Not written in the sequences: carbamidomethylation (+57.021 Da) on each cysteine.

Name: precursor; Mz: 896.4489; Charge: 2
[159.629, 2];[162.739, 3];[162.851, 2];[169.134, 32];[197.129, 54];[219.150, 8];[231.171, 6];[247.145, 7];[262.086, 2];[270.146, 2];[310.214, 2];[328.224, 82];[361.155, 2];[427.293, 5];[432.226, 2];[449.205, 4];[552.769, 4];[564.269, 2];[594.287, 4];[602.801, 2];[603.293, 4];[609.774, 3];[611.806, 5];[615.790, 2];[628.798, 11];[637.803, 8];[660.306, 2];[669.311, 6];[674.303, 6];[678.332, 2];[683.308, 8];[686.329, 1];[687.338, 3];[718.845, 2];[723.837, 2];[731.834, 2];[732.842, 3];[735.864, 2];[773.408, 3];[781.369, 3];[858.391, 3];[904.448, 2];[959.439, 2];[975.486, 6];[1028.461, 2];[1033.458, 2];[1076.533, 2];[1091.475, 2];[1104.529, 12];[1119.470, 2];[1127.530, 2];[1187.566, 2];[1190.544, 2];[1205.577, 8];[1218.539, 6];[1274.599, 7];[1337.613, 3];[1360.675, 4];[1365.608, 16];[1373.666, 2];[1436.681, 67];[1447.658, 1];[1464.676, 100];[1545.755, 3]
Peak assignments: b14 (1464.676), y3 (328.224), a14 (1436.681), int VP (197.129), int VP-CO (169.134), b13 (1365.608), b11 (1104.529), b12 (1205.577), a2 (219.150), b13 2+ (683.308), b2 (247.145), b13-H2O 2+ (674.303), y2 (231.171), b10 (975.486), y4 (427.293), b11 2+ (552.769), b12 2+ (603.293), y13 (1360.675), b12-H2O 2+ (594.287), b14 2+ (732.842), a13 (1337.613), b15 2+ (781.369), y15 (1545.755), b8 (773.408), b12-H2O (1187.566), y3-H2O (310.214), b4 (432.226), b9 (904.448), b14-H2O 2+ (723.837), y14-H2O 2+ (735.864), int TC (262.086), int TCV (361.155), a11 (1076.533), b14-NH3 (1447.658)
Top candidate: FVGQGGARMAETCVPVL, near certain, 99%
Chemical formula: C77H126N22O23S2 | Theoretical neutral mass: 1790.8808 Da | Mass error: +1.4 ppm | Explained intensity: 83% | Source protein: Uromodulin (UMOD, P07911) | Taxon: Homo sapiens | Precursor neutral mass: 1790.883 Da | Specificity: one end was not made by the enzyme

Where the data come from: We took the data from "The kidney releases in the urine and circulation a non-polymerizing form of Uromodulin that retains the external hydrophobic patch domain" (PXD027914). In terms of species, the sample is from Homo sapiens. Conditions of this sample: method: Orbitrap Fusion Lumos, chymotrypsin digest, EThcD. Enzyme used for proteolysis: chymotrypsin. The fragmentation method was HCD.